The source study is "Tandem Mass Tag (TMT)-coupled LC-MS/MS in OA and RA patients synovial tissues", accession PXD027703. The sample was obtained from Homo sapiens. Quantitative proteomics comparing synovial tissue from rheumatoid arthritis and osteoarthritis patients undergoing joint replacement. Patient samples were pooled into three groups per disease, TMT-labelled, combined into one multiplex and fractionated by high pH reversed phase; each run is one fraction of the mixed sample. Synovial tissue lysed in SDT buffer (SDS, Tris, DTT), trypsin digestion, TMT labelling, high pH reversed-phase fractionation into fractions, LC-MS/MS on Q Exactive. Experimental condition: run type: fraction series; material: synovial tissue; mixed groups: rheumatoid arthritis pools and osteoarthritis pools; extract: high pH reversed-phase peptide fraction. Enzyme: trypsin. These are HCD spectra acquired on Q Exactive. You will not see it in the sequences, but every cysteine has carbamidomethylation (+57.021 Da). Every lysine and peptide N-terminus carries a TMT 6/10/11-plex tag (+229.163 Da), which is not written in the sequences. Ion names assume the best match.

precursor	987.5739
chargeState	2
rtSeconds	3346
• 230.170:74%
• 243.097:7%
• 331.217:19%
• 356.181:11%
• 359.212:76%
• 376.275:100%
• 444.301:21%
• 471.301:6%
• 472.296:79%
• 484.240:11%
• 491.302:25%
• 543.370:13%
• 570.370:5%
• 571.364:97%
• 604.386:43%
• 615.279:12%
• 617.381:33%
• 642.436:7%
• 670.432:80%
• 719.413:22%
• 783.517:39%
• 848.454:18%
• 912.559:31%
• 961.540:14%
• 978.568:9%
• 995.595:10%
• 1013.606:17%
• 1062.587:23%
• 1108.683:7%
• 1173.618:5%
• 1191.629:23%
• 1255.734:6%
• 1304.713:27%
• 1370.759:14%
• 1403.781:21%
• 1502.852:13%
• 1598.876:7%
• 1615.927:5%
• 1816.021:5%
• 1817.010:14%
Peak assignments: 376.275 = y1, 491.302 = y2, 604.386 = y3, 719.413 = y4, 848.454 = y5, 961.540 = y6, 1062.587 = y7, 1191.629 = y8, 1304.713 = y9, 1403.781 = y10, 1502.852 = y11, 1615.927 = y12, 359.212 = b1, 472.296 = b2, 571.364 = b3, 670.432 = b4, 783.517 = b5, 912.559 = b6, 1013.606 = b7, 1255.734 = b9, 1370.759 = b10, 1598.876 = b12, 1173.618 = y8-H2O, 995.595 = b7-H2O, 1108.683 = b8-H2O, 331.217 = a1, 444.301 = a2, 543.370 = a3, 642.436 = a4, 978.568 = precursor-H2O(2+), 230.170 = tag ion
ID: EIVVLETLEDIDK
Match confidence: firm
PTMs: only the fixed ones
Elemental formula: C83[13C]8H154N16[15N]2O29
Theoretical neutral mass: 1973.1338 Da
Precursor mass error: -0.3 ppm
Backbone bonds with an ion: 12 of 12
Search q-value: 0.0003
Protein: Reticulocalbin-1 (RCN1, Q15293)
Organism: Homo sapiens
Order taken from the database: none